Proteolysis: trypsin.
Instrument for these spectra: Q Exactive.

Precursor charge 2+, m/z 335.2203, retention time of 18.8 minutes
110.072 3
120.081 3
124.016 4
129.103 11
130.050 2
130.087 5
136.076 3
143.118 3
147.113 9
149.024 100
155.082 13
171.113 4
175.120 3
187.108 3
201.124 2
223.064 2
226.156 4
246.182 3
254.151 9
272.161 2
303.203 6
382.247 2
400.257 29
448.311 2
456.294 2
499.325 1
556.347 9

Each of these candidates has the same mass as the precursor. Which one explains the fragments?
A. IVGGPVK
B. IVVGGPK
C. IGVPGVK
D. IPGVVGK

The peptide is IGVPGVK (C). Match counts for b and y ions: 4 for A, 2 for B, 7 for C and 3 for D.

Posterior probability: 99%
Fragment annotation:
| m/z | ion |
|---|---|
| 129.103 | y1-H2O |
| 130.087 | y1-NH3 |
| 143.118 | a2 |
| 147.113 | y1 |
| 171.113 | b2 |
| 246.182 | y2 |
| 254.151 | int. GVP |
| 303.203 | y3 |
| 382.247 | y4-H2O |
| 400.257 | y4 |
| 499.325 | y5 |
| 556.347 | y6 |